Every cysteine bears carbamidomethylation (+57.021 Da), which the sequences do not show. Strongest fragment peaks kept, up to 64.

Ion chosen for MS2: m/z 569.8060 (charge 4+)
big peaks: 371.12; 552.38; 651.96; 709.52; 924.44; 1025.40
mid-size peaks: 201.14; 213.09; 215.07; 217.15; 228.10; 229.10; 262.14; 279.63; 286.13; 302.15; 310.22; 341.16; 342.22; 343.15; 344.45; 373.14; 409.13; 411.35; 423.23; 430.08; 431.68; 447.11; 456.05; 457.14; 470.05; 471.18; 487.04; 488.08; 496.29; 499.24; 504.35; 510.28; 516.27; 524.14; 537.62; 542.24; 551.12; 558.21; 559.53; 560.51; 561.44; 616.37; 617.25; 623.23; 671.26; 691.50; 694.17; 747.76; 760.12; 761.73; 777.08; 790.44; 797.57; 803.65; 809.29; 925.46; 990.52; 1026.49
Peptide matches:
* APGGFQLSTDALQAEYKKPVR	high, 99%
Error: -0.5 ppm; Matched intensity: 31%; Bond coverage: 11 of 20; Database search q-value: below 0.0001; Species: Bacillus subtilis; Observed mass: 2275.195 Da
Annotated peaks: y3 at 371.12, y4 at 499.24, y6 at 790.44, y8 at 990.52, y10++ at 616.37, y10+++ at 411.35, y11++ at 651.96, y12++ at 709.52, y13++ at 760.12, y14++ at 803.65, y16++ at 924.44, b5 at 430.08, b6 at 558.21, b7 at 671.26

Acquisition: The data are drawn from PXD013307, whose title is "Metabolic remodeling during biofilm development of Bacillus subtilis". Source organism: Bacillus subtilis subsp. subtilis NCIB 3610 = ATCC 6051 = DSM 10. Experimental condition: strain: NCIB 3610; material: pellicle biofilm cells; time: 28 h. Digestion: trypsin. MS/MS fragmentation: HCD. Low-resolution MS/MS; allow 0.5 m/z on fragment masses.